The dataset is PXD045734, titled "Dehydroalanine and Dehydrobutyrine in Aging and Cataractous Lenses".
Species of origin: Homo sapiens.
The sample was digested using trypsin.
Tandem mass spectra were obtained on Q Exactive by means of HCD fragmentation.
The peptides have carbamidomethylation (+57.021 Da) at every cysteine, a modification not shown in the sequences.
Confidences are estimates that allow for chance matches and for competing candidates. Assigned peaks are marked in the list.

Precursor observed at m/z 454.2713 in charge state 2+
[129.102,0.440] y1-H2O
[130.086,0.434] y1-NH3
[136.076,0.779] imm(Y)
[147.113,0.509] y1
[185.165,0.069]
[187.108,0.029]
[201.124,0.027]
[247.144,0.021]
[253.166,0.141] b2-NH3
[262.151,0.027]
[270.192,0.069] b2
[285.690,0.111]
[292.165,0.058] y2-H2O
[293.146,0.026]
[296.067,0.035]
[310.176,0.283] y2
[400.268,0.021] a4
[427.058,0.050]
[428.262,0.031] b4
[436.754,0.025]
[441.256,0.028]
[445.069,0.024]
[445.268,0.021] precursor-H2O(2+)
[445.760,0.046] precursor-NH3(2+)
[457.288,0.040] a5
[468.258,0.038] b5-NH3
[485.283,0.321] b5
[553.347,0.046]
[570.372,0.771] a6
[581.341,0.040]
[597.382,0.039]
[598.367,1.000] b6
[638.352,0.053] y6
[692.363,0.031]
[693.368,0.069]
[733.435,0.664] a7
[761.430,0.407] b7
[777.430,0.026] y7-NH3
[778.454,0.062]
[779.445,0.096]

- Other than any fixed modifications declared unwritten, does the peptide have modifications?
  No, there is none to report.

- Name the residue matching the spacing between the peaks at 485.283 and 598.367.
  That is a gap of 113.084, so it matches leucine or isoleucine (L/I) (residue mass 113.084).

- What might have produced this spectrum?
  LRGTGLYK, very strong, 99%